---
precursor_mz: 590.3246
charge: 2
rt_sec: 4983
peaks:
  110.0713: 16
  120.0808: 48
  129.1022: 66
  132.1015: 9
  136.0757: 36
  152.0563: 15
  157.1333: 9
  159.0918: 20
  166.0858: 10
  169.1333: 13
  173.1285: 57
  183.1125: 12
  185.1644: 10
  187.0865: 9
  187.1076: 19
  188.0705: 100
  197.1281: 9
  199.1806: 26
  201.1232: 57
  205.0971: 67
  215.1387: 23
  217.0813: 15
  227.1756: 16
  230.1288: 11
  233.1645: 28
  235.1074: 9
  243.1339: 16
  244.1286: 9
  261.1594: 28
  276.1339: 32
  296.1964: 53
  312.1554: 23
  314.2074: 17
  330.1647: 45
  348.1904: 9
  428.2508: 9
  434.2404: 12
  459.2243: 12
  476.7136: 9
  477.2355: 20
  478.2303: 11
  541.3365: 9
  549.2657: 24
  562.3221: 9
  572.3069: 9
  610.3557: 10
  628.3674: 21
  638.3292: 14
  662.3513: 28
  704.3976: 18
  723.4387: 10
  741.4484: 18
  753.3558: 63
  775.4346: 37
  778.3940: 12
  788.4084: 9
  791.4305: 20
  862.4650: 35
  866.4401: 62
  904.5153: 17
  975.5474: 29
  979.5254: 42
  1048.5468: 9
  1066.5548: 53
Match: ISLLDKAYAW, 99%
Mods: none | Chemical formula: C57H86N12O15 | Mass error: +0.9 ppm | Matched intensity: 49% | Backbone bonds with an ion: 8 of 9 | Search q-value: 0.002 | Protein match: Stabilin-2 (STAB2, Q8WWQ8) | Taxon: Homo sapiens | Measured neutral mass: 1178.635 Da
What each peak is: 205.10 y1, 276.13 y2, 638.33 y5, 753.36 y6, 866.44 y7, 979.53 y8, 1066.55 y9, 201.12 b2, 314.21 b3, 741.45 b7, 904.52 b8, 975.55 b9, 187.09 y1-18, 1048.55 y9-18, 183.11 b2-18, 296.20 b3-18, 723.44 b7-18, 173.13 a2, 199.18 internal-LL-28, 227.18 internal-LL, 235.11 internal-AY, 244.13 internal-DK, 428.25 internal-LDKA, 434.24 internal-KAYA, 478.23 internal-DKAY, 136.08 Y immonium, 159.09 W immonium

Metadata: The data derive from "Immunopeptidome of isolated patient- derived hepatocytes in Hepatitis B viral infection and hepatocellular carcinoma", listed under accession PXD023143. Sample from Homo sapiens. Sample conditions: extract: HLA-I bound peptides (immunoprecipitation). The peptides were not produced by a protease digestion step. Tandem mass spectra were obtained on Orbitrap Fusion Lumos by means of HCD fragmentation.